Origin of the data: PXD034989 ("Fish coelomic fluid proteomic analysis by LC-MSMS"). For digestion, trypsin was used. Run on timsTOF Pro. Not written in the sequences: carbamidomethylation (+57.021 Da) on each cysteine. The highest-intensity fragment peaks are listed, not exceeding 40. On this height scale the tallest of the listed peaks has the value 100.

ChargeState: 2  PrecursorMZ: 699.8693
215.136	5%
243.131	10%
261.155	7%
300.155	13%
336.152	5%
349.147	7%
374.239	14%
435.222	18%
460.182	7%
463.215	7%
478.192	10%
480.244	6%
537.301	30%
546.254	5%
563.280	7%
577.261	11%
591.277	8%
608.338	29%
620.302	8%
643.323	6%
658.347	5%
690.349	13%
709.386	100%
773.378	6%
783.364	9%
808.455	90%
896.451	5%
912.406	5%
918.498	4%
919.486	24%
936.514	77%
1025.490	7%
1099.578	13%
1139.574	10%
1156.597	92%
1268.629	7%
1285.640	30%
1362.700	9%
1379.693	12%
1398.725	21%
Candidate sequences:
1. IEGYQVTAYLNK (0.99)
Modified residues: none; Molecular formula: C64H99N15O20; Calculated monoisotopic mass: 1397.7191 Da; Precursor error: +3.5 ppm; Cleavages seen: 10 of 11; Neutral mass: 1397.724 Da; Stretches of unproven order: N11-K12
Assignments:
y6+ 709.386
y10+ 1156.597
y7+ 808.455
y8+ 936.514
y4+ 537.301
y11+ 1285.640
y5+ 608.338
y8-NH3+ 919.486
precursor+ 1398.725
a4+ 435.222
y3+ 374.239
b3+ 300.155
b6+ 690.349
y9+ 1099.578
b2+ 243.131
y10-NH3+ 1139.574
internal-EGYQ 478.192
b5+ 591.277
a5+ 563.280
b9+ 1025.490
y2+ 261.155
internal-GYQ 349.147
b4+ 463.215
b7-H2O+ 773.378
y11++ 643.323
internal-TAY 336.152
a2+ 215.136
y8-H2O+ 918.498